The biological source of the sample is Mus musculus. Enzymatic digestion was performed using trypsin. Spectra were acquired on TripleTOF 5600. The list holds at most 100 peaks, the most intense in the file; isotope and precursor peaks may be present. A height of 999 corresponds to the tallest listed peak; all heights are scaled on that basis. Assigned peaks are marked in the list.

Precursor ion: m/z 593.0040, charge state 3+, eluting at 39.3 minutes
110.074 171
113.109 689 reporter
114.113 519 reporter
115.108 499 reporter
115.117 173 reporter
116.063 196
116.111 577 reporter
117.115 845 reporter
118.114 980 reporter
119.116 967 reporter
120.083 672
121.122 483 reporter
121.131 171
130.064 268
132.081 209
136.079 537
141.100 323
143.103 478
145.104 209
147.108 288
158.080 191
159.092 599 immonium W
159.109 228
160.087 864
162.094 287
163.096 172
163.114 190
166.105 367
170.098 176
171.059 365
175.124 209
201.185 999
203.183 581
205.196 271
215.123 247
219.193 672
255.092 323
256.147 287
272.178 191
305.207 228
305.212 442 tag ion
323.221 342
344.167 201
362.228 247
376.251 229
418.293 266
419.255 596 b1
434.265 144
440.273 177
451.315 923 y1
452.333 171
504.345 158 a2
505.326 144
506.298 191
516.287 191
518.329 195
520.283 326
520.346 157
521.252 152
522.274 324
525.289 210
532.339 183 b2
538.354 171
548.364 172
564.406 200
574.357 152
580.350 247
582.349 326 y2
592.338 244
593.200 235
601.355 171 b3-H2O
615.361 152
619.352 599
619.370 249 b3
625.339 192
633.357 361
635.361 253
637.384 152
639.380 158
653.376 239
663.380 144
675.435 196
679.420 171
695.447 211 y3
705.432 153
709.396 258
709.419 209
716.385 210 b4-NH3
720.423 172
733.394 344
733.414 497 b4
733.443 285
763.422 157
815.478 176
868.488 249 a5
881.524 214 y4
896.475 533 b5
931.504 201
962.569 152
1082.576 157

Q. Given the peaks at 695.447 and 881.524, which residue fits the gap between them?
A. The interval measures 186.077 and matches tryptophan (W), residue mass 186.079.

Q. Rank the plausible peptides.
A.
  (itraq8)-NLSNYWLMK(itraq8) | secure, 99%

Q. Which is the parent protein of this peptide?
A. Thymocyte nuclear protein 1 (Thyn1, Q91YJ3), residues 53 to 61.

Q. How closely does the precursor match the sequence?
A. theoretical_mz=593.0024; error=+2.7 ppm.

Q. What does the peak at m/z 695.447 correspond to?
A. The m/z 695.447 peak is y3, meaning the last 3 residues (LMK), charge 1+.